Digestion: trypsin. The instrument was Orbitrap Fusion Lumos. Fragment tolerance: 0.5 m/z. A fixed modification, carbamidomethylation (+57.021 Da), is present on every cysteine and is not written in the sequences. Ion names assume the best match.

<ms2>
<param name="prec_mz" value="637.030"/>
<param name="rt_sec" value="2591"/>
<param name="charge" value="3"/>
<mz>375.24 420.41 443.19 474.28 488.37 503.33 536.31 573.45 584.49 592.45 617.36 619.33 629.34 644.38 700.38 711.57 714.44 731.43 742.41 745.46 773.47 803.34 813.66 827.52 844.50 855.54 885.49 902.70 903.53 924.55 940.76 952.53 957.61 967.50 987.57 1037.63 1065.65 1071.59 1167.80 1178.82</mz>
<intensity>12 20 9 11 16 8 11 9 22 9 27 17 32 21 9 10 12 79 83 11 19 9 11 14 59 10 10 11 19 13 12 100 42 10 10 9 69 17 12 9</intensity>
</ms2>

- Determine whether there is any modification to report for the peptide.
  Modifications to report: none.

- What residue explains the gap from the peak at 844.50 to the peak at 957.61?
  A difference of 113.11 is observed; it matches leucine or isoleucine (L/I), residue mass 113.08.

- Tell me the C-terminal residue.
  R = arginine.

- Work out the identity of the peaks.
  [(375.24, "y3"), (420.41, "b7^2+"), (488.37, "y4"), (584.49, "y10^2+"), (617.36, "y5"), (629.34, "b5"), (711.57, "b12^2+"), (714.44, "y6-NH3 or a6"), (731.43, "y6"), (742.41, "b6"), (827.52, "y7-NH3"), (844.50, "y7"), (952.53, "b8"), (957.61, "y8"), (1065.65, "b9"), (1167.80, "y10"), (1178.82, "b10")]

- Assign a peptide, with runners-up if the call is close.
  ERVEDIPLLINELISR (confident, 99%)

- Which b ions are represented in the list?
  b5, b6, b7, b8, b9, b10 and b12.